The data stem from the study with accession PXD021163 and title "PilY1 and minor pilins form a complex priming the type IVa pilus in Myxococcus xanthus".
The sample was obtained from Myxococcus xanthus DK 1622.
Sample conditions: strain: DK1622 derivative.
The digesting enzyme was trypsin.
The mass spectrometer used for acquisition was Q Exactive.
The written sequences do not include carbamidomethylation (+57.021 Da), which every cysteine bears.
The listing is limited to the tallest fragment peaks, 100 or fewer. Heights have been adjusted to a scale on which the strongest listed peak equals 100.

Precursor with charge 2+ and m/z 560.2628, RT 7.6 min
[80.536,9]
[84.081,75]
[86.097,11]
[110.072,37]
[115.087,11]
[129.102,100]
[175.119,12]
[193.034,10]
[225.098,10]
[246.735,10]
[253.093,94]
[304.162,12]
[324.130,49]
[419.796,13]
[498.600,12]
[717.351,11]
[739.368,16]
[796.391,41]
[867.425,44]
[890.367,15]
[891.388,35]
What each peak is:
175.119 y1+ +R
739.368 y7+
796.391 y8+ +G
867.425 y9+ +A
253.093 b2+ +DH
324.130 b3+ +A
225.098 a2+
110.072 imm H
Suggested sequence: DHAGPGPESPR 90%
Mods: none
Theoretical neutral mass: 1118.5105 Da
Backbone bonds with an ion: 4 of 10
Neutral mass: 1118.511 Da
Order not shown by the fragments: D1-H2, P5-P10